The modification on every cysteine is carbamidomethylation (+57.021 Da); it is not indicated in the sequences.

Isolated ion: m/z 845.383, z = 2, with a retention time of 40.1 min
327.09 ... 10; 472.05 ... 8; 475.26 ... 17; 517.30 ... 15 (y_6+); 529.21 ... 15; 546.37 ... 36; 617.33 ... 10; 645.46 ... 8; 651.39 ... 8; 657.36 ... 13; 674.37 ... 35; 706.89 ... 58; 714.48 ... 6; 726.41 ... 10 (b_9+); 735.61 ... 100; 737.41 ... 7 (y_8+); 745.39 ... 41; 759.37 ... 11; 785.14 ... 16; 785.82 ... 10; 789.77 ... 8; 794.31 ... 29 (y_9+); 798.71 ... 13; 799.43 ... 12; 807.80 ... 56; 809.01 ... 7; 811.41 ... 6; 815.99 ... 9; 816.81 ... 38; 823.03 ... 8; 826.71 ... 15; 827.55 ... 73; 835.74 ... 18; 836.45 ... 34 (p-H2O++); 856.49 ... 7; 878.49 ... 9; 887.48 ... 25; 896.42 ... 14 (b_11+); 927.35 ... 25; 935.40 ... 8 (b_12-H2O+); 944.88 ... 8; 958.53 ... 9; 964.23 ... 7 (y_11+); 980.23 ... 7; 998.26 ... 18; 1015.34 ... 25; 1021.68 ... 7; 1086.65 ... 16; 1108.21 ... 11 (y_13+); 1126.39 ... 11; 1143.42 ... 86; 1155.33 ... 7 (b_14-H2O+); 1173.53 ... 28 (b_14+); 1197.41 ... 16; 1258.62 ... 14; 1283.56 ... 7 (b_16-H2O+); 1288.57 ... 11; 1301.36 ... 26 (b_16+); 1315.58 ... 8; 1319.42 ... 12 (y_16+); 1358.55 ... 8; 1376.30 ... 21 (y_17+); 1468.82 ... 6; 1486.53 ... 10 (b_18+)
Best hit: GQQGPGGSGGLGGYGAGQQG
Conf.: 0.99
Neutral mass: 1688.751 Da | Residues whose order the peaks leave open: G1-Q3, P5-G7, S8-G9, G10-L11, G13-Y14, G15-A16, G17-Q18, Q19-G20

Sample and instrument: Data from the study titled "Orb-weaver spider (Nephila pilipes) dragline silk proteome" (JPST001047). The biological material was derived from Nephila pilipes. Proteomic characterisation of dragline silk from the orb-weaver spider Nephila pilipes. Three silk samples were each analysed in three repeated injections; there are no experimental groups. Experimental condition: material: dragline silk. Digestion enzyme: trypsin. Measured on LTQ Orbitrap. MS2 resolution: low (0.5 m/z tolerance).